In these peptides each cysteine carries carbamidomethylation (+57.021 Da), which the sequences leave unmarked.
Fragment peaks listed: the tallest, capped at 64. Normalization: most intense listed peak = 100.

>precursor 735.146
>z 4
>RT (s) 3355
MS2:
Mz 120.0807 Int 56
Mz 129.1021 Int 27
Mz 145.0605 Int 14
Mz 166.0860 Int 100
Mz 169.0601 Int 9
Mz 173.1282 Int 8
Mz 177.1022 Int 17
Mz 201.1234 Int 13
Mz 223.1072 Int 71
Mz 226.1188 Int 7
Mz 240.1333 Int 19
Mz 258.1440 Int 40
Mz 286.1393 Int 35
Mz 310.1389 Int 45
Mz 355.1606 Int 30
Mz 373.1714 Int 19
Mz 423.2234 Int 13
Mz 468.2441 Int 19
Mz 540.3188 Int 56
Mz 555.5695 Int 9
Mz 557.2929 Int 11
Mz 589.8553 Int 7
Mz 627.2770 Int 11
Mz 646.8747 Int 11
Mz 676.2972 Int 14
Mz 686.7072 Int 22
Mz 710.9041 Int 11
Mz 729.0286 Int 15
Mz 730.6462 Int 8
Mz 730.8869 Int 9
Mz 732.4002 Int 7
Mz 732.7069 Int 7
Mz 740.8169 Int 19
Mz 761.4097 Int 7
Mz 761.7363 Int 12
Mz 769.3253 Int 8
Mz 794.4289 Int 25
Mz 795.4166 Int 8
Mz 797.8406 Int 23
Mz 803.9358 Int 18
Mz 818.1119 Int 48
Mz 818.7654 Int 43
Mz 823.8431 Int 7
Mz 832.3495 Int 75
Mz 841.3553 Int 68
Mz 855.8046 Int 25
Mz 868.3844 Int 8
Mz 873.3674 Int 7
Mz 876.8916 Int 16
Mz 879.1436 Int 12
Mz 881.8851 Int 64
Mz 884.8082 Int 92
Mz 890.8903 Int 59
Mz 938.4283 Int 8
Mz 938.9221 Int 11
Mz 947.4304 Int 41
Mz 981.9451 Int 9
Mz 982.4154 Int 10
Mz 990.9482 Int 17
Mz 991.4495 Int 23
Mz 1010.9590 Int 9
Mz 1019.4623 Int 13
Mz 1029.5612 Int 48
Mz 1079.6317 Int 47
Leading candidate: [Acetyl]-SGVSLAVSHPPASVGEQNVPQAGTKPKPR
Confidence in the match: good
Chemical formula: C127H209N39O41
Calculated mass: 2936.5468 Da
Matched intensity: 38%
Cleavages seen: 12 of 28
Neutral mass: 2936.555 Da
Peak identities:
169.0601 → b2-H2O
258.1440 → a3
286.1393 → b3
355.1606 → b4-H2O
373.1714 → b4
468.2441 → b5-H2O
540.3188 → y10++
557.2929 → b6
589.8553 → y11++
646.8747 → y12++
686.7072 → y20+++
710.9041 → y13++
730.6462 → prec-H2O++++
730.8869 → prec-NH3++++
732.4002 → y21+++
761.4097 → y22+++
794.4289 → y23+++
795.4166 → y15-NH3++
803.9358 → y15++
818.1119 → y24+++
855.8046 → y25+++
884.8082 → y26+++
1029.5612 → y20++
1079.6317 → y10

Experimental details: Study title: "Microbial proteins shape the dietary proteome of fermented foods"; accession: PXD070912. Sample details: material: tempeh; extract: SDS lysate, S-Trap tryptic peptides. The peptides come from proteins digested with trypsin. The fragmentation method was HCD, and the measurements were made on Orbitrap Exploris 480.